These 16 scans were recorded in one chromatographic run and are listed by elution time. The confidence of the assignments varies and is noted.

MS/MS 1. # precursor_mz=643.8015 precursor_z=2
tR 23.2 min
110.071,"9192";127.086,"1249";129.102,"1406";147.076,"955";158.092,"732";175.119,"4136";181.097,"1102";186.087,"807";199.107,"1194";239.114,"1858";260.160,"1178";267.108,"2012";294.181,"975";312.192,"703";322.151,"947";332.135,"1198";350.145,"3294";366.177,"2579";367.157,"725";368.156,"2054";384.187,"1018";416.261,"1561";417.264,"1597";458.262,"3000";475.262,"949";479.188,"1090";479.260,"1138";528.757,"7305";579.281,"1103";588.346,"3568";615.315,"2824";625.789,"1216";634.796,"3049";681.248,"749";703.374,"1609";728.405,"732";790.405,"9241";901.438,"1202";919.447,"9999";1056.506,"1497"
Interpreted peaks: y8 919.447; y7 790.405; H immonium 110.071; y9²⁺ 528.757; y1 175.119; y5 588.346; b3-H2O 350.145; parent-H2O²⁺ 634.796; b3 368.156; int. HE 267.108; int. TH 239.114; y6 703.374; y9 1056.506; y8-H2O 901.438; y10²⁺ 579.281; b4-H2O 479.188; y4 475.262; b6-H2O 681.248; y1-NH3 158.092
Suggested sequence: ETHESDINSVR (confidence 99%)

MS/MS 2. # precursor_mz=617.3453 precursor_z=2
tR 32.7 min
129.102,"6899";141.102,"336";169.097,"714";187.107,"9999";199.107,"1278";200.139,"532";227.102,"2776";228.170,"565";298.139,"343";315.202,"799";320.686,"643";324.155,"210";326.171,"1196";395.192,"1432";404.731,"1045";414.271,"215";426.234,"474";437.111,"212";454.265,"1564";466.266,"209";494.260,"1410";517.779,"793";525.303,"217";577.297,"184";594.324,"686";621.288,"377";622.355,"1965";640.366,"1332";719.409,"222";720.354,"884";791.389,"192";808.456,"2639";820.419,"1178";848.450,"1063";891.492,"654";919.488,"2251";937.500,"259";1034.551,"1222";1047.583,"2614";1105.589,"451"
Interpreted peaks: y2 187.107; int. PE 227.102; y8 808.456; b10 1047.583; b9 919.488; y6-H2O 622.355; int. PEVK 454.265; int. APEP 395.192; int. PAPEV 494.260; y6 640.366; int. PE-CO 199.107; y10 1034.551; int. PEV 326.171; b8 820.419; y8²⁺ 404.731; y3 315.202; y10²⁺ 517.779; y2-H2O 169.097; b6 594.324; a9 891.492; y6²⁺ 320.686; int. VK 228.170; b2 200.139; b4 426.234; y11 1105.589; int. PEPAPE 621.288; int. APE 298.139; y9 937.500; y5-H2O 525.303; y4 414.271; int. PEP 324.155; b6-NH3 577.297
Suggested sequence: KAPEPAPEVKPA (confidence 99%)

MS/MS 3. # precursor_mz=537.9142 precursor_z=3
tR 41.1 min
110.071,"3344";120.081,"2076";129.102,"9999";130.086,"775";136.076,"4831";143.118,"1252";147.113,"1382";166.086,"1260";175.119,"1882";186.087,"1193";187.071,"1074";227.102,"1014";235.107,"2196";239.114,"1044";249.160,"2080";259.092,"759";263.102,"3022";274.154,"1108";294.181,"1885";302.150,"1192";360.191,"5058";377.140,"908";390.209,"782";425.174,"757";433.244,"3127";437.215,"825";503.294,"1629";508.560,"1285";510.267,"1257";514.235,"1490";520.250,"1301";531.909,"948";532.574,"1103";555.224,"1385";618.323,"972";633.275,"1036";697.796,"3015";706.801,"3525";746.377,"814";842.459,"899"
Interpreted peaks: y11²⁺ 706.801; y11-H2O²⁺ 697.796; y1 175.119; y4 503.294; y12³⁺ 514.235; b9²⁺ 555.224; y10-H2O²⁺ 633.275; y5 618.323; parent-H2O³⁺ 531.909; b6²⁺ 377.140; y6 746.377; y3 390.209
Suggested sequence: AKEEQELQDIQSR with a calcium ion in place of two protons (+37.947 Da) (unlocalised) (confidence 90%)

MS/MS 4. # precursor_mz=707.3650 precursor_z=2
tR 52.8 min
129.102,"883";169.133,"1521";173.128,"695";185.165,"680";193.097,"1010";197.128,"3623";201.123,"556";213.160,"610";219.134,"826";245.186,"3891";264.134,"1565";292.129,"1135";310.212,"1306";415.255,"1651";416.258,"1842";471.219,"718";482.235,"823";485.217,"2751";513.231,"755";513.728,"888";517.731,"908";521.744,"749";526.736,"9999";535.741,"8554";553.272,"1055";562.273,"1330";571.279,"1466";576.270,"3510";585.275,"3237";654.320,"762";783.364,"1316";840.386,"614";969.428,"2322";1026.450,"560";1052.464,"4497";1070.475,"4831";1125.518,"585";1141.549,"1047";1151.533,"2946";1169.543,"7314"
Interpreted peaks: b10-H2O²⁺ 526.736; b10²⁺ 535.741; b11 1169.543; b10 1070.475; b10-H2O 1052.464; y2 245.186; b11-H2O²⁺ 576.270; b11²⁺ 585.275; b11-H2O 1151.533; b9²⁺ 485.217; b9 969.428; b7 783.364; b5 553.272; a11 1141.549; b4 482.235; b6 654.320; int. TV-CO 173.128; int. VI-CO 185.165; b8 840.386; int. VI 213.160; int. TV 201.123
Suggested sequence: KSEHATEGETVIL (confidence 99%)

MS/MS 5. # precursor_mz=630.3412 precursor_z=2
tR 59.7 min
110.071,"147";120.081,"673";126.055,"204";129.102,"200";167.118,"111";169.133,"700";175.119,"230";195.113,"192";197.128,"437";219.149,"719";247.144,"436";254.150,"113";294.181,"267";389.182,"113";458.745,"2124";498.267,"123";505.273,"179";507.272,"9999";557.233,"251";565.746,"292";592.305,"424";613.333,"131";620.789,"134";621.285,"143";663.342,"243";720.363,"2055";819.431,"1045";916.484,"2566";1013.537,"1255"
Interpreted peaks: y11²⁺ 507.272; y10 916.484; y10²⁺ 458.745; y8 720.363; y11 1013.537; y9 819.431; a2 219.149; int. PV-CO 169.133; F immonium 120.081; int. PV 197.128; b2 247.144; y6 592.305; int. PPV 294.181; y7 663.342; y1 175.119; int. PP 195.113; y5 505.273; y11-H2O²⁺ 498.267; int. PVG 254.150; int. PP-CO 167.118
Suggested sequence: VFPPVGASGATTR (confidence 99%)

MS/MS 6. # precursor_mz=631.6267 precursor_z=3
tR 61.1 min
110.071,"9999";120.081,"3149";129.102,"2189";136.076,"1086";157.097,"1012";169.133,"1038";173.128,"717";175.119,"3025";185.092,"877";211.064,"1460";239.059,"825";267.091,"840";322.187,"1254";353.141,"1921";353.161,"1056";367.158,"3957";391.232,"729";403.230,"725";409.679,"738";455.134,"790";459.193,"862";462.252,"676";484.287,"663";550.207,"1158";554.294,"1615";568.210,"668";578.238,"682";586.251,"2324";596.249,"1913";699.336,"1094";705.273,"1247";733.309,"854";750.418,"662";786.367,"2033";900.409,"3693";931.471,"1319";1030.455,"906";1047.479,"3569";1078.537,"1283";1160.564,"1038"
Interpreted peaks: H immonium 110.071; b6²⁺ 367.158; y7 900.409; y8 1047.479; F immonium 120.081; y1 175.119; y4 586.251; y6 786.367; b5 596.249; y5 699.336; y9 1160.564; y8-NH3 1030.455; b6 733.309; b2-H2O 267.091; b5-H2O 578.238
Suggested sequence: M(ox)HE(-h2o)SLHLFNSIC(cam)NHR (confidence 40%); else M(ox)HES(-h2o)LHLFNSIC(cam)NHR (confidence 40%)
The site of the modification is ambiguous.

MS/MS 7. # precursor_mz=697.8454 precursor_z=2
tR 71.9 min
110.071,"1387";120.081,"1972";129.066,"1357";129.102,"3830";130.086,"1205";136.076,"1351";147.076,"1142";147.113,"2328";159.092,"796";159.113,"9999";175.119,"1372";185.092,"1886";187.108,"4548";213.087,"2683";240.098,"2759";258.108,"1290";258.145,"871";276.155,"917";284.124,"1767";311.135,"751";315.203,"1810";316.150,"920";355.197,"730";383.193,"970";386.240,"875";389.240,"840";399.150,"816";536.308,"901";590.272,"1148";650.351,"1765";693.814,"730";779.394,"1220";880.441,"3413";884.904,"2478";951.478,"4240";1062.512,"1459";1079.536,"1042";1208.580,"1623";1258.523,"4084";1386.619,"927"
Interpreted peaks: a2 159.113; b2 187.108; y8 951.478; y1-H2O 129.102; y7 880.441; int. EQ-H2O 240.098; y1 147.113; F immonium 120.081; y5 650.351; y10 1208.580; y9-NH3 1062.512; int. EQ 258.108; y6 779.394; y1-NH3 130.086; y9 1079.536; b3 316.150; y2 276.155; y4 536.308; y2-H2O 258.145; y3 389.240
Suggested sequence: SVEQATENFLEK (confidence 99%)

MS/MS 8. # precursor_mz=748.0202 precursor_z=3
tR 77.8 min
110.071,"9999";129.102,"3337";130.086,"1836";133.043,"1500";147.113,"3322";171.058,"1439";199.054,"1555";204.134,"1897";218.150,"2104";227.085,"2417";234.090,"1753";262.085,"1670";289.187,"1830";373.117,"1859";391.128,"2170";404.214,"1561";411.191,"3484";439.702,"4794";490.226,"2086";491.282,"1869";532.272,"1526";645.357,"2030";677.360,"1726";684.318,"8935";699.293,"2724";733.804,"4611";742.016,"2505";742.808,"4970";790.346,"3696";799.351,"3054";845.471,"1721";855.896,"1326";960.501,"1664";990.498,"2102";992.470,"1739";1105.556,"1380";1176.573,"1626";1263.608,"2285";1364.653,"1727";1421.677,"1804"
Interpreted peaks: no assignments
Suggested sequence: no reliable match

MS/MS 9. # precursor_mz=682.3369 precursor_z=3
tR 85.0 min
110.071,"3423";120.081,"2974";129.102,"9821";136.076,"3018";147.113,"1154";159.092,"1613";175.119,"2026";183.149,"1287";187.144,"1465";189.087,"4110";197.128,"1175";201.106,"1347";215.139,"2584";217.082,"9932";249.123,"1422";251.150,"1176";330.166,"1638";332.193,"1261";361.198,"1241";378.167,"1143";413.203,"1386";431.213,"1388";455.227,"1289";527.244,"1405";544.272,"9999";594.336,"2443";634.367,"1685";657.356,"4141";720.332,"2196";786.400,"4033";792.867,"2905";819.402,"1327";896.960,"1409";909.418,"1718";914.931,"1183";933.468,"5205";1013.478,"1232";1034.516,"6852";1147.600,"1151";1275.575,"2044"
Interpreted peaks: H immonium 110.071; F immonium 120.081; y5 720.332; y10 1275.575; y1 175.119; y15²⁺ 909.418; W immonium 159.092; y6 819.402; y2 361.198; y8 1013.478
Suggested sequence: KVPMNTVDFGHVTEEWR (confidence 90%)

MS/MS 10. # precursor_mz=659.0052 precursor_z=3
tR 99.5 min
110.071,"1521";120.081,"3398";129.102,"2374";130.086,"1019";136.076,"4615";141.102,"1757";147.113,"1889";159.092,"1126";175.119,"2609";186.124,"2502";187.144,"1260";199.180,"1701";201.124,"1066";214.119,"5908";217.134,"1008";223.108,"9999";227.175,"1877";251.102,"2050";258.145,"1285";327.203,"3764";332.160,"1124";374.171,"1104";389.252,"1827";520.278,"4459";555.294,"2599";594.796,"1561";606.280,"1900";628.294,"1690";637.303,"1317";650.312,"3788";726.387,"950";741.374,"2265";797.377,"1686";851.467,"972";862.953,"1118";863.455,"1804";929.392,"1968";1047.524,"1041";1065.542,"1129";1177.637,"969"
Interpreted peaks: a2 223.108; Y immonium 136.076; y4 520.278; F immonium 120.081; y1-H2O 129.102; b2 251.102; y1 147.113; y14²⁺ 13C 863.455; y6 797.377; y2-H2O 258.145; b9 1065.542; y14²⁺ 862.953; int. PFE 374.171; b9-H2O 1047.524; y1-NH3 130.086
Suggested sequence: SYLFREPATINYPFEK (confidence 90%)

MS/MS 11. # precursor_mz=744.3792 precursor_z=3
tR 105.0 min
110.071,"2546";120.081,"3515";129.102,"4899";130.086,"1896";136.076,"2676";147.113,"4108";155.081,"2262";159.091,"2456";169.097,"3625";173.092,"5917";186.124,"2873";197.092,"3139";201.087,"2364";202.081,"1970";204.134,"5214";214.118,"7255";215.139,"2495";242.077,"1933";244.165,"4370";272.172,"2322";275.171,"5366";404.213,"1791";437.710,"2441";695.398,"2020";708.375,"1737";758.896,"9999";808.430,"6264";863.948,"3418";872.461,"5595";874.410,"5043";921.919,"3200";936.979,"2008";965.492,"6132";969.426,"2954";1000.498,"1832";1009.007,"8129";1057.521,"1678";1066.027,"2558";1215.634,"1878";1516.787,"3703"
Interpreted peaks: y13²⁺ 758.896; y18²⁺ 1009.007; b2 214.118; y14²⁺ 808.430; y17²⁺ 965.492; int. EA-CO 173.092; y15²⁺ 872.461; y3 275.171; y2 204.134; y1-H2O 129.102; y1 147.113; y13 1516.787; y15-NH3²⁺ 863.948; b2-NH3 197.092; a2 186.124; y19²⁺ 1066.027; int. EA 201.087; y16²⁺ 936.979; int. NS 202.081; y1-NH3 130.086; y18-NH3²⁺ 1000.498; y4 404.213; y12²⁺ 708.375; y19-NH3²⁺ 1057.521
Suggested sequence: VNSGEQVTEELIREELEAGK with an M+1 precursor (confidence 99%)

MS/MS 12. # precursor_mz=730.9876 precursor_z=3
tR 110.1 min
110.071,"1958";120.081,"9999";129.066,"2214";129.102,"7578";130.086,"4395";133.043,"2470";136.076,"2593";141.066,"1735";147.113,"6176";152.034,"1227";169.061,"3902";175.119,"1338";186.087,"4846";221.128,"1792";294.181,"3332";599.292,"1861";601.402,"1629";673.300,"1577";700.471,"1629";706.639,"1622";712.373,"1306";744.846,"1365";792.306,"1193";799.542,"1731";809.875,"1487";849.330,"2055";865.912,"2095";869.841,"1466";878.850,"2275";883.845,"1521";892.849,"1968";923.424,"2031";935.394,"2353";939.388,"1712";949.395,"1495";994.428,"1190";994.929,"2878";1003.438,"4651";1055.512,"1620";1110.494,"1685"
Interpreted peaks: F immonium 120.081; y1-H2O 129.102; y1 147.113; b2 186.087; y16²⁺ 1003.438; y1-NH3 130.086; b2-NH3 169.061; y2 294.181; y16-NH3²⁺ 994.929; C(cam) immonium 133.043; y14²⁺ 865.912; y15²⁺ 923.424; y12²⁺ 744.846; y16-H2O²⁺ 994.428
Suggested sequence: GQC(cam)DLELINVC(cam)NENSLFK and a calcium ion in place of two protons (+37.947 Da), position not fixed by the fragments (confidence 40%)

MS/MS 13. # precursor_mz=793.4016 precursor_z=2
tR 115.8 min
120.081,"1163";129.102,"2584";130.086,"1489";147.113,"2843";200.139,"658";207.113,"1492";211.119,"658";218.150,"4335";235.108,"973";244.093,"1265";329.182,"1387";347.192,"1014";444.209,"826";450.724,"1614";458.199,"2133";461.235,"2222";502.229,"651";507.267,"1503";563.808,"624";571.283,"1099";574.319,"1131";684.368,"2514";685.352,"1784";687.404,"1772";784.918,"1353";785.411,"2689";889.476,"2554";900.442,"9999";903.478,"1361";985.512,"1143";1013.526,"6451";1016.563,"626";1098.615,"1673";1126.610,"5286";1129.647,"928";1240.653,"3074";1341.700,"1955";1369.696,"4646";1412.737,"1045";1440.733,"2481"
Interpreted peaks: y2 218.150; y1 147.113; y1-H2O 129.102; y13-H2O²⁺ 684.368; y4 461.235; y1-NH3 130.086; y3-H2O 329.182; y5 574.319; y3 347.192; y4-NH3 444.209; y2-H2O 200.139
Suggested sequence: AEALEAAIENLNEAK (confidence 75%)

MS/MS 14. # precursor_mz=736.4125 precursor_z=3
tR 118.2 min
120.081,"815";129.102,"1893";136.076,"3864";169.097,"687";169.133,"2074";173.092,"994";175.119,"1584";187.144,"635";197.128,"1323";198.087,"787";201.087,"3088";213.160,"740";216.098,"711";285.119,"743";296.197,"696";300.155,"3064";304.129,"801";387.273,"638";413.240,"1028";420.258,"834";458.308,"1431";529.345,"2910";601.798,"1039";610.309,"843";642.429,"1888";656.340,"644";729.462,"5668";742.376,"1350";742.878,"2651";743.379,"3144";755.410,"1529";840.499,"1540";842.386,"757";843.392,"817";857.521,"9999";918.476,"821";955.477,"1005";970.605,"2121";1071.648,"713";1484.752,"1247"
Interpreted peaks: y8 857.521; y7 729.462; Y immonium 136.076; y5 529.345; y9 970.605; int. PV-CO 169.133; y6 642.429; y1 175.119; y8-NH3 840.499; b6-NH3 755.410; y4 458.308; int. PV 197.128; b10-H2O²⁺ 610.309; y8-H2O²⁺ 420.258; b7-NH3 918.476; int. NT-H2O 198.087; int. IV 213.160; y10 1071.648; int. NT 216.098; int. PVV 296.197; b5-NH3 656.340; y3 387.273
Suggested sequence: QYK(cam)PVVYSNTIQSLAAIVR (confidence 30%); else (cam)-QYKPVVYSNTIQSLAAIVR (confidence 20%)
The site of the modification is ambiguous.

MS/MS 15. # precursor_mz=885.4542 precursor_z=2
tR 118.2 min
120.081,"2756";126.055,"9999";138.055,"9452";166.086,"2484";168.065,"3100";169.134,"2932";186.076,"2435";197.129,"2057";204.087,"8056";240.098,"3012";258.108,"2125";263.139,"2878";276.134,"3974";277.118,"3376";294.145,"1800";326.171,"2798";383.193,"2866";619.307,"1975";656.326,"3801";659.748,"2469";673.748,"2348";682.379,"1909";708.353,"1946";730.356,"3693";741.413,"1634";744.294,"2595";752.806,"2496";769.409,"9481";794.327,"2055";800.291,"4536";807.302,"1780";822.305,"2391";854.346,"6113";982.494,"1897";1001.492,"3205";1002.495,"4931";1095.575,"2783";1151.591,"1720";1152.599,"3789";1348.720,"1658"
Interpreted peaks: b7 769.409; y2-H2O 276.134; b6 656.326; y2-NH3 277.118; y9 1001.492; int. PDLG 383.193; int. LPD 326.171; F immonium 120.081; y1 166.086; y5 619.307; int. PKDDLL 682.379; y2 294.145; b11 1151.591; a7 741.413
Suggested sequence: SPKDDLLPDLGPVEQF (confidence 85%)

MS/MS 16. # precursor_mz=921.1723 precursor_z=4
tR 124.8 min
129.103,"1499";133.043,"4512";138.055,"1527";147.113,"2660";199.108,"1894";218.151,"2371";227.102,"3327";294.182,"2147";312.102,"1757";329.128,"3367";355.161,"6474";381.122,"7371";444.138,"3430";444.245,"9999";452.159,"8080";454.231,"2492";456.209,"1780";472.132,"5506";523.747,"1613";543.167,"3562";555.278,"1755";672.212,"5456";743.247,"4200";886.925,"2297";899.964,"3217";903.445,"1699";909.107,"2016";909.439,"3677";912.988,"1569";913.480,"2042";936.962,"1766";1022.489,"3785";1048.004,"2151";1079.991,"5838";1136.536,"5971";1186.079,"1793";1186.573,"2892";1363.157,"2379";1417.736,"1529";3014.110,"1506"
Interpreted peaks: y4 444.245; int. PEQ 355.161; y20²⁺ 1136.536; y19²⁺ 1079.991; b4 472.132; b6 672.212; C(cam) immonium 133.043; b7 743.247; y18²⁺ 1022.489; y24³⁺ 13C 909.439; b5 543.167; a4 444.138; int. PAC(cam) 329.128; int. PE 227.102; y21²⁺ 13C 1186.573; y1 147.113; int. PEQV 454.231; y24²⁺ 1363.157; y2 218.151; y15²⁺ 886.925; y19-CH4SO²⁺ 1048.004; y24³⁺ 909.107; int. TP 199.108; y21²⁺ 1186.079; int. TPEQ 456.209; b3 312.102; y1-H2O 129.103
Suggested sequence: C(pyrocam)PAC(cam)AEAITPEQVLDGDVNELTDM(ox)VHHHVPEAK (confidence 40%)

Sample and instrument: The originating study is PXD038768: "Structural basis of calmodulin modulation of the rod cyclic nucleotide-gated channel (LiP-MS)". This sample is of Bos taurus origin. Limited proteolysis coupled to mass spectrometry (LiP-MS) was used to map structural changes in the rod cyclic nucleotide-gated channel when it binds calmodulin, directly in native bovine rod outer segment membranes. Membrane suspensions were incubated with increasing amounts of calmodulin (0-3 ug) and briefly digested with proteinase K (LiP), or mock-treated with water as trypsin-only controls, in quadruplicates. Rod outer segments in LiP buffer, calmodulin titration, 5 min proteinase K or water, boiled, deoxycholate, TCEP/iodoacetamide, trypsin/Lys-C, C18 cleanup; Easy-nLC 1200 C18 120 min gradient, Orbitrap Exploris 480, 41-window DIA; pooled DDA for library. Sample conditions: material: rod outer segment membranes. Enzymatic digestion was performed using trypsin. Instrument used: Orbitrap Exploris 480. Fragmentation used: HCD.